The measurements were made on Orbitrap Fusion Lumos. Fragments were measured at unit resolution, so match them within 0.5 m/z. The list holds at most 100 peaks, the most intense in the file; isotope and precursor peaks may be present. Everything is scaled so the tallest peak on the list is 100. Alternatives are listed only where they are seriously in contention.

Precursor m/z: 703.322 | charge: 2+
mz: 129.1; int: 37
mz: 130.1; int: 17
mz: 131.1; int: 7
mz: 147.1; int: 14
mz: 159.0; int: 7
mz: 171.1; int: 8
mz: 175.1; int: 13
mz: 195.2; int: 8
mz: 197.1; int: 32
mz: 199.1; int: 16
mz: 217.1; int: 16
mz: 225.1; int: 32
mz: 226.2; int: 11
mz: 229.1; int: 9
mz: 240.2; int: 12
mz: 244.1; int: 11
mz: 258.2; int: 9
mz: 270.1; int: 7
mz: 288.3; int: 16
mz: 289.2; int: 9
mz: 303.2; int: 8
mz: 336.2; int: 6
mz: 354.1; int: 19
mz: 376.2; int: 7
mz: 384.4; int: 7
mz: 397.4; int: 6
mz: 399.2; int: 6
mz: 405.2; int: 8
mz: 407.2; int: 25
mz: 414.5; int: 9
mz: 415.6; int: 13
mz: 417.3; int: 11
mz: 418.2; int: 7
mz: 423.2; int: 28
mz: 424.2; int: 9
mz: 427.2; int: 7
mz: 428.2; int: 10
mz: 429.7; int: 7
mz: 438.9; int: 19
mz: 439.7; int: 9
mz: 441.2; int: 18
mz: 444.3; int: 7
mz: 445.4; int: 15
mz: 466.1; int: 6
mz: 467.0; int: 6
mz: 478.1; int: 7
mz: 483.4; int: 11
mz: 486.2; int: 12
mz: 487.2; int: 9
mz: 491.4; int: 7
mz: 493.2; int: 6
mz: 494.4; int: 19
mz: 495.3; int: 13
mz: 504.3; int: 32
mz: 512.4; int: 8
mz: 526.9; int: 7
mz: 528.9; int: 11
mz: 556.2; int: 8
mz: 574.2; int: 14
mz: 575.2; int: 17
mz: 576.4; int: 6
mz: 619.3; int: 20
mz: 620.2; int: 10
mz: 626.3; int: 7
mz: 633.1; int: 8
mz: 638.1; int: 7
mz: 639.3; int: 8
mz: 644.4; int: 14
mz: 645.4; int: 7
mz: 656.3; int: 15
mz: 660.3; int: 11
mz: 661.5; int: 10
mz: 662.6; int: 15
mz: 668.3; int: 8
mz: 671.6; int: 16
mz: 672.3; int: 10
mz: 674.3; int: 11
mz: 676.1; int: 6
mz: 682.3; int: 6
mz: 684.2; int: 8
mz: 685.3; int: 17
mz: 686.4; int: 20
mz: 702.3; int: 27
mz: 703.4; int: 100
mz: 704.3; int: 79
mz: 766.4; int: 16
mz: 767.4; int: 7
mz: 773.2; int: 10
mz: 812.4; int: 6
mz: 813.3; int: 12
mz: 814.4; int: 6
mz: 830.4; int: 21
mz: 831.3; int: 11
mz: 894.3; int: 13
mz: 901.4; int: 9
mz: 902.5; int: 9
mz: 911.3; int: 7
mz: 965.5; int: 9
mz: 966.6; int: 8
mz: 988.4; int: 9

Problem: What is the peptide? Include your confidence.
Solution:
  [-17.0265]-QLESAQM[+15.9949]DSNRK (secure)

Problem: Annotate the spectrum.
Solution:
129.1  y1-H2O+
147.1  y1+
197.1  a2+
225.1  b2+
303.2  y2+
354.1  b3+
399.2  y3-H2O+
417.3  y3+
423.2  b4-H2O+
441.2  b4+
483.4  y8++
504.3  y4+
512.4  b5+
526.9  y9++
619.3  y5+
620.2  y5+ iso1
766.4  y6+
767.4  y6+ iso1
894.3  y7+
902.5  b8+
965.5  y8+

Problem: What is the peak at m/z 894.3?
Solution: m/z 894.3, ion y7+, the last 7 residues (QMDSNRK), charge 1+.